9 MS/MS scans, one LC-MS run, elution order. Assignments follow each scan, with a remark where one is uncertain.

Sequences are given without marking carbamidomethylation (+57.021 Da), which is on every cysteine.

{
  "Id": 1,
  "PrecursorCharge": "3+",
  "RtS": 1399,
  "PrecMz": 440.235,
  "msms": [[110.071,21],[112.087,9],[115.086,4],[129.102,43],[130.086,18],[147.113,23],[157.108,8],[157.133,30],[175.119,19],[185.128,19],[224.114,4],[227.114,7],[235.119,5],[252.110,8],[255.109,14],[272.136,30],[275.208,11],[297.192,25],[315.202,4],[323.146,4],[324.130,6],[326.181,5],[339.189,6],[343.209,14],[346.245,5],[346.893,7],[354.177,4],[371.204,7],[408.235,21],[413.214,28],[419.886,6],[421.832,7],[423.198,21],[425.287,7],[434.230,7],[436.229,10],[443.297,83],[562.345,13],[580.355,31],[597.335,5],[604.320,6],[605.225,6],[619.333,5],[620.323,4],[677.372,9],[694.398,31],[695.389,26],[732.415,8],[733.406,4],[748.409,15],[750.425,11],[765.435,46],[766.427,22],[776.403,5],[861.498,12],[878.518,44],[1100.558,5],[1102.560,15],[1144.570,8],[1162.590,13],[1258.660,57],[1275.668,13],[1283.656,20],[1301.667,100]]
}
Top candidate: no confident match
Seems to contain ions of: LANHPAKK (2+, m/z 439.76): 147.113 [y1], 185.128 [b2], 275.208 [y2], 346.245 [y3], 436.229 [b4], 443.297 [y4], 580.355 [y5], 604.320 [b6], 694.398 [y6], 732.415 [b7], 765.435 [y7]

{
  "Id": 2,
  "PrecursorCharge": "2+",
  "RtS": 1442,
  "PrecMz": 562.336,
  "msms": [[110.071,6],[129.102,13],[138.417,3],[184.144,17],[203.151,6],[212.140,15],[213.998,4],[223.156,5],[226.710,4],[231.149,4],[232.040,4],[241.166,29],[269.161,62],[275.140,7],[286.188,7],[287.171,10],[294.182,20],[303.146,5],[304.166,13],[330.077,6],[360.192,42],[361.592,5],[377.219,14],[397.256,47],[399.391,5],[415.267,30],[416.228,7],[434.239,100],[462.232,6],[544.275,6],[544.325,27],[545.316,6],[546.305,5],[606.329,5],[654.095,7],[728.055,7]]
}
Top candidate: unknown

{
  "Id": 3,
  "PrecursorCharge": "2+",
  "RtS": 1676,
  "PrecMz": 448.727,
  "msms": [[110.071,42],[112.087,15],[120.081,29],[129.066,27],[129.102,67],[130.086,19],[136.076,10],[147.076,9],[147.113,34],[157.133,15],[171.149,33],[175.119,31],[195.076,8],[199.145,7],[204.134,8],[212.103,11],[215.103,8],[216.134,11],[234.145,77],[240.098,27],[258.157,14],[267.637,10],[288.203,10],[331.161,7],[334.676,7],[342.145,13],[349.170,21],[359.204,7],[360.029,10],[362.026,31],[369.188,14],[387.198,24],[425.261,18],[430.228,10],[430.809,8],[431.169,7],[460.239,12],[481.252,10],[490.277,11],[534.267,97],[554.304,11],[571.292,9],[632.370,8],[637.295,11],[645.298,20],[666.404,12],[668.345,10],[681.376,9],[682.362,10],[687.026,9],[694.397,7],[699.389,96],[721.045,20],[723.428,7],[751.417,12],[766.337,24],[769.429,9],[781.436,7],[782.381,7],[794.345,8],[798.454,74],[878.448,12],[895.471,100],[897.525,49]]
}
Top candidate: none found

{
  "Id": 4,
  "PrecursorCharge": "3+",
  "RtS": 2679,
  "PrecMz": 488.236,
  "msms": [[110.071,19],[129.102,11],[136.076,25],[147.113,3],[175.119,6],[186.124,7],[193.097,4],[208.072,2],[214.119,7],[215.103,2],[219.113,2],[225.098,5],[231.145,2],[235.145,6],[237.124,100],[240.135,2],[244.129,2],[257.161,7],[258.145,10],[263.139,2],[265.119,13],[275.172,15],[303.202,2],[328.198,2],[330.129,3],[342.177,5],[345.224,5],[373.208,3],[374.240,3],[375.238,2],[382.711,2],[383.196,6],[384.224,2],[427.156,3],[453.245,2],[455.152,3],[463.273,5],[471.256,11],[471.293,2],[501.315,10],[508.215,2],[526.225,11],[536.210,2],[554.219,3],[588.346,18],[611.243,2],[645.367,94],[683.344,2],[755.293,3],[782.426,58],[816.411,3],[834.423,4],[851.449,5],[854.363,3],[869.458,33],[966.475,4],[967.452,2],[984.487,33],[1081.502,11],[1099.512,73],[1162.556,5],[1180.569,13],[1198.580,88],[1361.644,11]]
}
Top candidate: not identified

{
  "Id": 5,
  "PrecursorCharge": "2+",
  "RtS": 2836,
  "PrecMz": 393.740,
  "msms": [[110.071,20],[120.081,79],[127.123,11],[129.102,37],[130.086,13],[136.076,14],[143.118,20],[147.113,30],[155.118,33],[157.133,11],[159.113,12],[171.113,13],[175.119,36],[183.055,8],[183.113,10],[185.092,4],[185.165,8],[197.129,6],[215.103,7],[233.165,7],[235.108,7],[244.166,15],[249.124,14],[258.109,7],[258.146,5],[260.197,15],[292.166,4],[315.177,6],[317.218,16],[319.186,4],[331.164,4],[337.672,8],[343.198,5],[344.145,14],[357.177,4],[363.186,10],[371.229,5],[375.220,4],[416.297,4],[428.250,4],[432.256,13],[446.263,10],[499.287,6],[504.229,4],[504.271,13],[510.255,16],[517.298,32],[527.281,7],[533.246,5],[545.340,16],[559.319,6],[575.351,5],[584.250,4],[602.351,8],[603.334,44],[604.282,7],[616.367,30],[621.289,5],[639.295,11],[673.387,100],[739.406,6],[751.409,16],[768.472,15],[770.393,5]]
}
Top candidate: LGVAEGLK
Estimated confidence: almost certain, 99%
PTMs: none | Calculated mass: 785.4647 Da | Cleavages seen: 7 of 7 | Stretches of unproven order: none
Identified fragments: 129.102 [y1-H2O], 130.086 [y1-NH3], 143.118 [a2], 147.113 [y1], 171.113 [b2], 258.109 [int AEG], 260.197 [y2], 317.218 [y3], 357.177 [int GVAE], 428.250 [y4-H2O], 446.263 [y4], 499.287 [y5-H2O], 517.298 [y5], 527.281 [b6], 616.367 [y6], 673.387 [y7]

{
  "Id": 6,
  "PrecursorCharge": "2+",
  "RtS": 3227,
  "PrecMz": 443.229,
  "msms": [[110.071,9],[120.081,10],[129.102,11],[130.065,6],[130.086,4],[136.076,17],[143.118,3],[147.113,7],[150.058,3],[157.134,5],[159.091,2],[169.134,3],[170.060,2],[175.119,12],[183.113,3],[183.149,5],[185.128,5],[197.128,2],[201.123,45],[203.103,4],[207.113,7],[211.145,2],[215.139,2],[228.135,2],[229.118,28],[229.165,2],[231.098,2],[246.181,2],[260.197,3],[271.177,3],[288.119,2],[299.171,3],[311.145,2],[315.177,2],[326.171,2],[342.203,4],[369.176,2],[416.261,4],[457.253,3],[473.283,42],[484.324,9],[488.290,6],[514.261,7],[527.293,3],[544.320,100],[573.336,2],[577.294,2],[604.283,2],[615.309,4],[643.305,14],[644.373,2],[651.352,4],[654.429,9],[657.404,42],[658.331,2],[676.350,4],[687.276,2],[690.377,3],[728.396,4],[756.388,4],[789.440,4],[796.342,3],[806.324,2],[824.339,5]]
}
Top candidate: AYYPMLK
Estimated confidence: more likely than not, 65%
Alternatives: none of these, less likely, 35%
Identified fragments: 129.102 [y1-H2O], 130.086 [y1-NH3], 136.076 [immonium Y], 147.113 [y1], 207.113 [a2], 260.197 [y2], 488.290 [y4], 651.352 [y5]

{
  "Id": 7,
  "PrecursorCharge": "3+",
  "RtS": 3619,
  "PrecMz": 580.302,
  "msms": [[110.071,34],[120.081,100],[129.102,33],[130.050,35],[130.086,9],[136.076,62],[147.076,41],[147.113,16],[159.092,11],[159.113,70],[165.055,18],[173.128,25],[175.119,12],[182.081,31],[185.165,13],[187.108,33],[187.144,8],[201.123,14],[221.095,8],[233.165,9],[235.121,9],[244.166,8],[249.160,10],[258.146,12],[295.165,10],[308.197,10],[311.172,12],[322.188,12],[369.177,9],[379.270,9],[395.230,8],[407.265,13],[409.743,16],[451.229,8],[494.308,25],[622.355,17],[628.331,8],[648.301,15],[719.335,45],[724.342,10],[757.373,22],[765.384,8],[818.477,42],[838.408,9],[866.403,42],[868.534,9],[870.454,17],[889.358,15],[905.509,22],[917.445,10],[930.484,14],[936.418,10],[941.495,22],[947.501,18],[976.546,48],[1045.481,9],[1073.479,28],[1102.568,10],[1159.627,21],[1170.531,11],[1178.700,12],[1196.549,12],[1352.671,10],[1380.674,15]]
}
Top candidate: not identified

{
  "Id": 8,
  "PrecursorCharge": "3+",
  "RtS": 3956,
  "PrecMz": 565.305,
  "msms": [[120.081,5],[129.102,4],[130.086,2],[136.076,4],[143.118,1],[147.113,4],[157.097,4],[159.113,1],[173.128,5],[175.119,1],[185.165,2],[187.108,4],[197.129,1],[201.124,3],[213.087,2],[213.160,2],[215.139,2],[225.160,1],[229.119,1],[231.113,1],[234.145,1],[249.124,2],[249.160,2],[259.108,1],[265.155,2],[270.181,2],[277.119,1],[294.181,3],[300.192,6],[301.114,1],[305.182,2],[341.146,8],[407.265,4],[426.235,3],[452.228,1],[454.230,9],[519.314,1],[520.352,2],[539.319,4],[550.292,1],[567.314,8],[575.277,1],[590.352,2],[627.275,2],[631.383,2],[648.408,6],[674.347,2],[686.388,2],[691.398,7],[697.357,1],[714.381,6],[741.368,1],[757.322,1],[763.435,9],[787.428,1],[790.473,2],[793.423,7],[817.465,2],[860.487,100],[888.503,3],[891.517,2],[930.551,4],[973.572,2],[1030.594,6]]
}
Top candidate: unassigned
Seems to contain ions of: VGIPDQILFK (2+, m/z 565.34): 147.113 [y1], 157.097 [b2], 270.181 [b3], 294.181 [y2], 407.265 [y3], 520.352 [y4], 648.408 [y5], 763.435 [y6], 860.487 [y7], 973.572 [y8], 1030.594 [y9]

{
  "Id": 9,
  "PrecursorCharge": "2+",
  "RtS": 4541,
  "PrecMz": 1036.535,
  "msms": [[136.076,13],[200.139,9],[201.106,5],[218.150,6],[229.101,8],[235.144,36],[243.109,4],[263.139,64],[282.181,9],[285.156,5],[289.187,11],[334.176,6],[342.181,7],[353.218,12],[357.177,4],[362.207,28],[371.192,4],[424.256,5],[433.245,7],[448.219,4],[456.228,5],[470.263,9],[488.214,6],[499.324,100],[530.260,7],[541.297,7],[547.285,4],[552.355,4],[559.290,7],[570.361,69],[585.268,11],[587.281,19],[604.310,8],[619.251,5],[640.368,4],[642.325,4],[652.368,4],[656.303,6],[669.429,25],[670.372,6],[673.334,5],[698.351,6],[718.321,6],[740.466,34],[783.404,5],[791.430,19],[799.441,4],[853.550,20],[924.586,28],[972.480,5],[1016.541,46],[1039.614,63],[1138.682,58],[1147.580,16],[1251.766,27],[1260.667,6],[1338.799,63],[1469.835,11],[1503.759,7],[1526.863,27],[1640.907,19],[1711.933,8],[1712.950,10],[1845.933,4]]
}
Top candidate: NIPMLNELMPQPFAEISK
Estimated confidence: more likely than not, 70%
Alternatives: none of these, less likely, 30%
Identified fragments: 200.139 [a2], 456.228 [b4], 791.430 [y7], 1016.541 [y9], 1147.580 [y10], 1260.667 [y11], 1503.759 [y13]

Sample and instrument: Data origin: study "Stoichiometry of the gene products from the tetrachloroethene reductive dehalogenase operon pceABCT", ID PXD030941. Cell-free extracts and soluble and membrane fractions from cultures grown on H2 with tetrachloroethene were analysed by discovery shotgun proteomics. These runs guided peptide selection for a targeted, heavy-peptide quantification. Digestion was done with trypsin. The mass spectrometer used for acquisition was Orbitrap Exploris 480.